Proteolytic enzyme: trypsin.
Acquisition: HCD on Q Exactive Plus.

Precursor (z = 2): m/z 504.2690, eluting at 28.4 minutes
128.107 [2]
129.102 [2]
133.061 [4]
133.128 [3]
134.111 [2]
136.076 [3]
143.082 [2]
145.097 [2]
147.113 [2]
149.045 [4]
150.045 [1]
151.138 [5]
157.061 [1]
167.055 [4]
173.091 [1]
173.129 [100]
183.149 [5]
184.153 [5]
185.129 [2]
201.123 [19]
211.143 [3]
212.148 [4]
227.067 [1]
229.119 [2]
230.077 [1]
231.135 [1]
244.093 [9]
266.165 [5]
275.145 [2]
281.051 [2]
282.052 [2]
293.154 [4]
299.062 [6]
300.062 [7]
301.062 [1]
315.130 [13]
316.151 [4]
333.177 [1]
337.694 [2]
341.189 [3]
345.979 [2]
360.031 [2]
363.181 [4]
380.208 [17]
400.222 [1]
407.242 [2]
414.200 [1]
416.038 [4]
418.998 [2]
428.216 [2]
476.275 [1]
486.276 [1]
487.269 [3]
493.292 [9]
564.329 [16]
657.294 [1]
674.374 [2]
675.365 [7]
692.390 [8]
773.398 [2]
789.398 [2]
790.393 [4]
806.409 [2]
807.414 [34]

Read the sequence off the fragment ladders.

The precursor appears at m/z 504.2690 with charge 2+; its neutral mass is 1006.523 Da.

The y ladder begins at 19.018 (water plus a proton) and is read from the C-terminus:
y1 151.138: +132.120 = K(+4.03)
y2 266.165: +115.027 = D
y3 380.208: +114.043 = N
y4 493.292: +113.084 = L/I
y5 564.329: +71.037 = A
y6 692.390: +128.061 = Q
y7 807.414: +115.024 = D
Going from the last y ion to the whole peptide (MH+): 200.12 = tentatively L/I + S, or T + V, order unknown

b series, N-terminal residue first, counted from a proton (1.007):
b2 201.123: +200.116 = tentatively L/I + S, or T + V, order unknown
b3 316.151: +115.028 = D

These singly charged ions give only part of the sequence: [200.116]DQALNDK[Label:2H(4)]. Read L as L or I.

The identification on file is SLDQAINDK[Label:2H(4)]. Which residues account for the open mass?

200.116 = SL (calculated 200.116)
The peptide's calculated mass is 1006.523 Da.

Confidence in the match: almost certain, 99%
What each peak is:
- 133.128: y1-H2O
- 134.111: y1-NH3
- 151.138: y1
- 173.129: a2
- 185.129: int(AI)
- 201.123: b2
- 229.119: int(LD)
- 230.077: int(ND)
- 244.093: int(DQ)
- 266.165: y2
- 315.130: int(DQA)
- 316.151: b3
- 337.694: y6-H2O^2+
- 363.181: y3-NH3
- 380.208: y3
- 414.200: int(AIND)
- 428.216: int(LDQA)
- 493.292: y4
- 564.329: y5
- 674.374: y6-H2O
- 675.365: y6-NH3
- 692.390: y6
- 789.398: y7-H2O
- 790.393: y7-NH3
- 807.414: y7